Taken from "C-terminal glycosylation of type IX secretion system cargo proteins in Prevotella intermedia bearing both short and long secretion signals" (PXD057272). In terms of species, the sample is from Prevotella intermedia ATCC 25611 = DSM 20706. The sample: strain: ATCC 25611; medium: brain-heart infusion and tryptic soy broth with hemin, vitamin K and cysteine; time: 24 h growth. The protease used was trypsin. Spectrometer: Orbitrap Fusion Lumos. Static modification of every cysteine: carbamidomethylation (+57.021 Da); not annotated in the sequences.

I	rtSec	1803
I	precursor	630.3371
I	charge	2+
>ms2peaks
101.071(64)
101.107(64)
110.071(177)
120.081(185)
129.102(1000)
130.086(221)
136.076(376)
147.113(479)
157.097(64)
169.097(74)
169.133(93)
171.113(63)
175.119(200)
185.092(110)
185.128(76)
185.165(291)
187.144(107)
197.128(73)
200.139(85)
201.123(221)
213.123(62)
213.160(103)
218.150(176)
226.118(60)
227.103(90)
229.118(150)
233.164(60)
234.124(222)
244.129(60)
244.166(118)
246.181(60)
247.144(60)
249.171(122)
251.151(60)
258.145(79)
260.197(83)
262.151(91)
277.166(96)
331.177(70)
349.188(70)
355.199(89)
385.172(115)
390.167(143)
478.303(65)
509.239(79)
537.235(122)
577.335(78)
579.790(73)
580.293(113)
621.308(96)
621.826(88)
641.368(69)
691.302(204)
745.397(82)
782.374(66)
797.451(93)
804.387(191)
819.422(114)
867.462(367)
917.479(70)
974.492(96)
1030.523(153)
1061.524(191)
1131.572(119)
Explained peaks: [(129.102, "y1-H2O"), (147.113, "y1"), (136.076, "Y immonium"), (867.462, "y7"), (201.123, "y2-NH3"), (130.086, "y1-NH3"), (120.081, "F immonium"), (218.150, "y2"), (1030.523, "y8"), (390.167, "YPE internal"), (537.235, "PEYF internal"), (1131.572, "y9"), (621.826, "p-NH3 2+"), (200.139, "y2-H2O"), (641.368, "y5"), (782.374, "b6"), (478.303, "y4"), (101.107, "a1"), (213.123, "b2-NH3")]
ID: KTYPEYFIAK 99%
Modifications: none
Formula: C62H90N12O16
Theoretical neutral mass: 1258.6598 Da
Error: -0.1 ppm
Bond coverage: 7 of 9
Neutral mass: 1258.660 Da
Stretches of unproven order: P4-E5, F7-I8